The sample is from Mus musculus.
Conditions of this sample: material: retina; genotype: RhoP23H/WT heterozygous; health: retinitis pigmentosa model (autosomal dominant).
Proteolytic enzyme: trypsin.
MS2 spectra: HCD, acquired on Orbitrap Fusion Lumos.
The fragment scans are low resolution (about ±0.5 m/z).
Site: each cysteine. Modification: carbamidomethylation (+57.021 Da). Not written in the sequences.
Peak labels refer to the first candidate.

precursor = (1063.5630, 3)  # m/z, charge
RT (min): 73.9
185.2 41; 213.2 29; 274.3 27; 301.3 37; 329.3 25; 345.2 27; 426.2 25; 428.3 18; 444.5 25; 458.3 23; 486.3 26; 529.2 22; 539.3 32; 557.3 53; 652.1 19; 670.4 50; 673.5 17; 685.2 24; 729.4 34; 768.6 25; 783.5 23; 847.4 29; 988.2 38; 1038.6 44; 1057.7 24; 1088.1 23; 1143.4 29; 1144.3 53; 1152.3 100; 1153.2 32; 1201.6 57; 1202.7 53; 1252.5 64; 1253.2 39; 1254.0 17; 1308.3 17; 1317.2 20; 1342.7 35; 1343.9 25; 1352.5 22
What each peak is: 1152.3 (y20 2+), 1252.5 (y22 2+), 1201.6 (y21 2+), 557.3 (b6), 1038.6 (y18 2+), 185.2 (a2), 988.2 (y17 2+), 1342.7 (b25 2+), 539.3 (b6-H2O), 213.2 (b2), 847.4 (y7), 486.3 (b5), 329.3 (a4), 685.2 (b7), 1057.7 (precursor-H2O 3+), 458.3 (a5), 1088.1 (y19 2+)
Possible peptides:
* IVSGEAQTVQVTPENLQDFVGKPVFTVER via the M+1 peak (90%)
Explained intensity: 50%
Bond coverage: 11 of 28
Taxon: Mus musculus
Precursor neutral mass: 3187.667 Da (M+1 peak)